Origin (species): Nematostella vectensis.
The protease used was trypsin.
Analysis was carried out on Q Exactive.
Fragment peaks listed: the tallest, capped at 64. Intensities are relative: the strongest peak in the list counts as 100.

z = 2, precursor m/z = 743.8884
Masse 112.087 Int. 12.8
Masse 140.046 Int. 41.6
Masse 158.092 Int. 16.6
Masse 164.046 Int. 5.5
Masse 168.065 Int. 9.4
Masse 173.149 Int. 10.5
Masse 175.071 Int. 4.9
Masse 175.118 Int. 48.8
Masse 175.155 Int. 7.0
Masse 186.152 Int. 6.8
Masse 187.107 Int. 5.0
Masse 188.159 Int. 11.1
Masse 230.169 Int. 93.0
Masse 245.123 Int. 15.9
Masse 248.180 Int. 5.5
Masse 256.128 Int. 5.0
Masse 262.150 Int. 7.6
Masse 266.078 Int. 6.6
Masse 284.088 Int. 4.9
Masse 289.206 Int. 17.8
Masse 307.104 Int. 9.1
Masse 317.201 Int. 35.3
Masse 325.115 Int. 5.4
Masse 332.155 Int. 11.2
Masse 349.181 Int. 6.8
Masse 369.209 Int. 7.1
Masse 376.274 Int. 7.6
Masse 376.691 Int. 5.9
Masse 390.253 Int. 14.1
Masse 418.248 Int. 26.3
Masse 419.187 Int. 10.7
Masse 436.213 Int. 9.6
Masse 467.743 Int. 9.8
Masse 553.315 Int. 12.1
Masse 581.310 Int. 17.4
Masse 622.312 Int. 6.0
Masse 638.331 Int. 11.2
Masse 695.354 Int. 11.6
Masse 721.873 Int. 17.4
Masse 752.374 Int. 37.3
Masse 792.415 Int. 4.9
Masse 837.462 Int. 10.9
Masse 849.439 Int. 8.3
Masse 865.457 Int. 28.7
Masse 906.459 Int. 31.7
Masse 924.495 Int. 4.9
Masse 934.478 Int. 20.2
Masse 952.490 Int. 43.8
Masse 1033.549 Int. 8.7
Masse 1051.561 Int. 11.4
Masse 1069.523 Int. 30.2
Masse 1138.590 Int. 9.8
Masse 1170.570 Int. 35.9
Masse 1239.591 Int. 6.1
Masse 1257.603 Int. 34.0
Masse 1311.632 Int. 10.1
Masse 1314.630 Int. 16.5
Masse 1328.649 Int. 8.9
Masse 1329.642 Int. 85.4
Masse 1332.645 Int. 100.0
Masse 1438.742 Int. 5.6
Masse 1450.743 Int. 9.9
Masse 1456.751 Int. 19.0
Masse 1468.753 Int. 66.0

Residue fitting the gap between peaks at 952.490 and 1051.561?
Subtraction gives 99.071, which matches the residue mass of valine (V) (99.068).

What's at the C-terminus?
Residue: arginine (R).

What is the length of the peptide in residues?
Residue count: 13.

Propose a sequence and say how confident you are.
(tmt)-STYGGGLSVSSSR (confident, 99%)

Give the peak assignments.
m/z 175.12: y1
m/z 262.15: y2
m/z 349.18: y3
m/z 436.21: y4
m/z 622.31: y6
m/z 792.42: y8
m/z 849.44: y9
m/z 906.46: y10
m/z 1069.52: y11
m/z 1170.57: y12
m/z 317.20: b1
m/z 418.25: b2
m/z 581.31: b3
m/z 638.33: b4
m/z 695.35: b5
m/z 752.37: b6
m/z 865.46: b7
m/z 952.49: b8
m/z 1051.56: b9
m/z 1138.59: b10
m/z 158.09: y1-NH3
m/z 245.12: y2-NH3
m/z 332.16: y3-NH3
m/z 419.19: y4-NH3
m/z 934.48: b8-H2O
m/z 1033.55: b9-H2O
m/z 289.21: a1
m/z 390.25: a2
m/z 553.32: a3
m/z 837.46: a7
m/z 924.50: a8
m/z 175.07: int SS
m/z 187.11: int SV
m/z 112.09: imm R-NH3
m/z 230.17: tag ion

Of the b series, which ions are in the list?
b1, b2, b3, b4, b5, b6, b7, b8, b9 and b10.

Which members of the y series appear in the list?
y1, y2, y3, y4, y6, y8, y9, y10, y11 and y12.

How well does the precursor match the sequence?
The error is -0.3 ppm relative to the theoretical m/z of 743.8886.

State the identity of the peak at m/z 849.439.
m/z 849.439 is y9: the last 9 residues (GGLSVSSSR), charge 1+.